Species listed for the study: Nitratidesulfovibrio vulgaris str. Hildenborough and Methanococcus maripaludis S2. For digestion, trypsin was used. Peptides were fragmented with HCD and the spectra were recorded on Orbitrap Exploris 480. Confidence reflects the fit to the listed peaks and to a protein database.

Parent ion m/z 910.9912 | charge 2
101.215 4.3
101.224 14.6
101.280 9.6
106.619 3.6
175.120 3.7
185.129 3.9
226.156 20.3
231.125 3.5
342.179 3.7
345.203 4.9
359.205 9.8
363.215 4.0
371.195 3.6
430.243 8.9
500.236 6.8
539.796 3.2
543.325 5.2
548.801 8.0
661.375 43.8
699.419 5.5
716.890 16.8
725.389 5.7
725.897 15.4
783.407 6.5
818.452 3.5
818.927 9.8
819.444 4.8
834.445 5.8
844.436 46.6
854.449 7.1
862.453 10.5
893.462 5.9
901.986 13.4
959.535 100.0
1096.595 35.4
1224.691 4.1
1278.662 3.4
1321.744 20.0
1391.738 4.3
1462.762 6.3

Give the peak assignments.
175.120	y_1 +R
359.205	y_3 +PS
430.243	y_4 +A
543.325	y_5 +I
699.419	y_7 +GV
959.535	y_9 +PY
1096.595	y_10 +H
548.801	y_10²⁺
1224.691	y_11 +K
1321.744	y_12 +P
661.375	y_12²⁺
725.897	y_13²⁺ +E
783.407	y_14²⁺ +D
818.927	y_15²⁺ +A
854.449	y_16²⁺ +A
185.129	b_2 +LA
371.195	b_4 +AD
500.236	b_5 +E
725.389	b_7 +PK
862.453	b_8 +H
1278.662	b_12
1391.738	b_13 +I
1462.762	b_14 +A
342.179	y_3-NH3
539.796	y_10-H2O²⁺
716.890	y_13-H2O²⁺
844.436	b_8-H2O
834.445	a_8
901.986	prec-H2O²⁺
226.156	int. PK
363.215	int. PKH

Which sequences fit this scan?
1) LAADEPKHPYGVIAPSR - 99%

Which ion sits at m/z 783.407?
m/z 783.407, ion y_14²⁺, the last 14 residues (DEPKHPYGVIAPSR), charge 2+.

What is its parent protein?
Anaerobic glycerol-3-phosphate dehydrogenase, B subunit, putative (DVU_1939, Q72AQ3, Nitratidesulfovibrio vulgaris), residues 73 to 89.

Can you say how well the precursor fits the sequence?
The calculated m/z equals 910.9863; accordingly, the error equals +5.4 ppm.